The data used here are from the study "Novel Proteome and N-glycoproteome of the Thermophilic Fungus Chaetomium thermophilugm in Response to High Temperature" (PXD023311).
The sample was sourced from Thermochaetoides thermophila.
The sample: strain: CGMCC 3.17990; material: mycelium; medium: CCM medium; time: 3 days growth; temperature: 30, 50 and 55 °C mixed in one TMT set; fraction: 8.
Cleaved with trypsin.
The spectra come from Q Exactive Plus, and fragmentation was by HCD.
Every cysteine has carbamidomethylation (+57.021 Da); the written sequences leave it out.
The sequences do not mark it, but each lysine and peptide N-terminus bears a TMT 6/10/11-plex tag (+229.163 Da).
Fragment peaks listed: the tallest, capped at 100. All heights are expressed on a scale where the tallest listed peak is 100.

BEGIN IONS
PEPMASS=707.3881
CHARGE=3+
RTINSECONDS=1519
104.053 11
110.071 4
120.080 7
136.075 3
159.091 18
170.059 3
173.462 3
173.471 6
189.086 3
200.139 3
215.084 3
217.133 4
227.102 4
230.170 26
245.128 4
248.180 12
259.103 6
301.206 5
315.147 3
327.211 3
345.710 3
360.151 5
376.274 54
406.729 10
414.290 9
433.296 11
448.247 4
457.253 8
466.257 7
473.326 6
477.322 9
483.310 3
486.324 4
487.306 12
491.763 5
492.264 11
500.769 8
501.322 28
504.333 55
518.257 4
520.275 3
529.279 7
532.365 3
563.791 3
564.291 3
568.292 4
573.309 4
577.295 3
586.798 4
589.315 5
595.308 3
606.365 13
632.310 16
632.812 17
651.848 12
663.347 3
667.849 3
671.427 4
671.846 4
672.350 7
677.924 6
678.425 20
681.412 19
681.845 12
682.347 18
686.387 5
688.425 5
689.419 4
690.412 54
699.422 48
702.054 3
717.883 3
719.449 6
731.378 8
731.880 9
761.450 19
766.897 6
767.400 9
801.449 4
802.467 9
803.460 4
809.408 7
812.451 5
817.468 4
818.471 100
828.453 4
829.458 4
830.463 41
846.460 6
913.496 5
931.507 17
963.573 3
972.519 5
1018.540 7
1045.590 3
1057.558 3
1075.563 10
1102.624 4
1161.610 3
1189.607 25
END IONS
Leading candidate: ALSPTMTSGNIGAWQK
Assignment confidence: confident
Modified residues: only the fixed ones
Bonds covered: 14 of 15
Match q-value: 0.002
From protein: Dihydrolipoyllysine-residue acetyltransferase component of pyruvate dehydrogenase complex, mitochondrial (CTHT_0032020, G0S4X6)
Residues: 41-56
Measured neutral mass: 2119.142 Da
Residues the ladder does not order: P4-T5
Explained peaks: 818.471 = y5; 504.333 = y2; 376.274 = y1; 690.412 = y3; 699.422 = b5; 830.463 = b6; 501.322 = b3; 230.170 = cleaved tag; 1189.607 = b10; 761.450 = y4; 681.412 = b5-H2O; 159.091 = imm(W); 931.507 = b7; 487.306 = y2-NH3; 104.053 = imm(M); 1075.563 = b9; 414.290 = b2; 802.467 = a6; 1018.540 = b8; 259.103 = int SGN; 473.326 = a3; 360.151 = int TSGN; 812.451 = b6-H2O; 301.206 = b1; 913.496 = b7-H2O; 1102.624 = y8; 671.427 = a5; 801.449 = y5-NH3; 486.324 = y2-H2O; 345.710 = y3++; 1161.610 = a10; 315.147 = int WQ; 1057.558 = b9-H2O; 483.310 = b3-H2O; 189.086 = int TS; 1045.590 = y7